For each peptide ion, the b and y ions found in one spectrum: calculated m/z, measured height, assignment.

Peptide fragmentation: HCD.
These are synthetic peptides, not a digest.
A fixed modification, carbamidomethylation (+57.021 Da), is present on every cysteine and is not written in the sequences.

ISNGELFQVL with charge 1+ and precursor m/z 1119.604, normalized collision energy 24
m/z 1006.520; intensity 2; id y9
m/z 988.510; intensity 100; id b9
m/z 919.488; intensity 5; id y8
m/z 889.441; intensity 51; id b8
m/z 805.445; intensity 2; id y7
m/z 761.383; intensity 23; id b7
m/z 748.424; intensity 1; id y6
m/z 619.381; intensity 6; id y5
m/z 614.314; intensity 17; id b6
m/z 506.297; intensity 6; id y4
m/z 501.230; intensity 10; id b5
m/z 359.229; intensity 2; id y3

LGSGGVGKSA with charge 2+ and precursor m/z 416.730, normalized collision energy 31
m/z 719.368; intensity 100; id y9
m/z 662.347; intensity 44; id y8
m/z 575.315; intensity 35; id y7
m/z 518.293; intensity 37; id y6
m/z 461.272; intensity 19; id y5
m/z 362.203; intensity 75; id y4
m/z 305.182; intensity 28; id y3
m/z 258.145; intensity 12; id b3
m/z 177.087; intensity 28; id y2
m/z 171.113; intensity 77; id b2

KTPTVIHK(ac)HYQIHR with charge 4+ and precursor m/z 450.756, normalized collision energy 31
m/z 1160.607; intensity 7; id y8
m/z 1023.548; intensity 21; id y7
m/z 853.443; intensity 45; id y6
m/z 785.934; intensity 12; id y12++
m/z 737.407; intensity 97; id y11++
m/z 716.384; intensity 44; id y5
m/z 688.378; intensity 2; id b11++
m/z 686.883; intensity 57; id y10++
m/z 637.349; intensity 65; id y9++
m/z 580.807; intensity 93; id y8++
m/z 557.974; intensity 12; id y13+++
m/z 553.320; intensity 35; id y4
m/z 527.319; intensity 4; id b5
m/z 524.292; intensity 100; id y12+++
m/z 512.278; intensity 41; id y7++
m/z 491.941; intensity 10; id y11+++
m/z 458.258; intensity 4; id y10+++
m/z 428.250; intensity 12; id b4
m/z 427.225; intensity 24; id y6++
m/z 425.262; intensity 41; id y3
m/z 387.541; intensity 16; id y8+++
m/z 358.696; intensity 14; id y5++
m/z 312.178; intensity 27; id y2
m/z 230.150; intensity 8; id b2
m/z 175.119; intensity 42; id y1

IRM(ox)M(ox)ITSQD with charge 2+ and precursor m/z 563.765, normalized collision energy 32
m/z 993.486; intensity 7; id b8
m/z 865.427; intensity 57; id b7
m/z 778.395; intensity 100; id b6
m/z 677.347; intensity 95; id b5
m/z 564.263; intensity 45; id b4
m/z 450.183; intensity 7; id y4
m/z 433.217; intensity 11; id b7++
m/z 417.228; intensity 7; id b3
m/z 389.701; intensity 89; id b6++
m/z 349.135; intensity 25; id y3
m/z 339.177; intensity 11; id b5++
m/z 282.635; intensity 22; id b4++
m/z 270.192; intensity 13; id b2
m/z 262.103; intensity 45; id y2
m/z 134.045; intensity 25; id y1